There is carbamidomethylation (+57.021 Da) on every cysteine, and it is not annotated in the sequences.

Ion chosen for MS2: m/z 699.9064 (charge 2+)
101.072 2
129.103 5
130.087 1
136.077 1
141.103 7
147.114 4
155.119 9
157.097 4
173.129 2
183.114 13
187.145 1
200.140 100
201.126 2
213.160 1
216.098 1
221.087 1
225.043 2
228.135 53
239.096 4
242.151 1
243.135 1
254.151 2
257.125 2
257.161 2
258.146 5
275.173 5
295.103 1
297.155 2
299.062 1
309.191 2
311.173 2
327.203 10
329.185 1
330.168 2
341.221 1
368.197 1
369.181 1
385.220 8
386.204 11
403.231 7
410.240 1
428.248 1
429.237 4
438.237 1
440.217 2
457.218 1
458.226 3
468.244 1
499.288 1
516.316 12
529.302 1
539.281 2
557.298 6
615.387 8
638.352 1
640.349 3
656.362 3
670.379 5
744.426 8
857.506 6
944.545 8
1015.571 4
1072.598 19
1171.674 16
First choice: NIVGASLEVIQQK (prob. 99%)
PTMs: none; Molecular formula: C61H107N17O20; Intensity explained: 84%; Bonds covered: 11 of 12; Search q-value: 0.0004; Protein's organism: Dictyostelium discoideum; Observed mass: 1397.798 Da
Fragment annotation:
101.072 2 immonium Q
129.103 5 y1-H2O
130.087 1 y1-NH3
136.077 1 ?
141.103 7 ?
147.114 4 y1
155.119 9 ?
157.097 4 internal VG
173.129 2 internal SL-CO
183.114 13 internal SL-H2O
187.145 1 ?
200.140 100 a2
201.126 2 internal SL
213.160 1 internal IV
216.098 1 internal GAS
221.087 1 ?
225.043 2 ?
228.135 53 b2
239.096 4 ?
242.151 1 internal IQ
243.135 1 internal LE
254.151 2 ?
257.125 2 internal QQ
257.161 2 y2-H2O
258.146 5 y2-NH3
275.173 5 y2
295.103 1 ?
297.155 2 ?
299.062 1 ?
309.191 2 b3-H2O
311.173 2 ?
327.203 10 b3
329.185 1 internal GASL
330.168 2 internal SLE
341.221 1 internal VIQ
368.197 1 ?
369.181 1 ?
385.220 8 y3-H2O
386.204 11 y3-NH3
403.231 7 y3
410.240 1 ?
428.248 1 ?
429.237 4 internal SLEV
438.237 1 b5-NH3
440.217 2 ?
457.218 1 ?
458.226 3 ?
468.244 1 ?
499.288 1 y4-NH3
516.316 12 y4
529.302 1 ?
539.281 2 ?
557.298 6 ?
615.387 8 y5
638.352 1 b7-NH3
640.349 3 ?
656.362 3 ?
670.379 5 ?
744.426 8 y6
857.506 6 y7
944.545 8 y8
1015.571 4 y9
1072.598 19 y10
1171.674 16 y11

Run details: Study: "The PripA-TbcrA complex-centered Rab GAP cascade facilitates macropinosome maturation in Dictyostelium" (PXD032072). The origin of the sample is Dictyostelium discoideum. Digestion was done with trypsin. Instrument used: Q Exactive. Fragmentation used: HCD.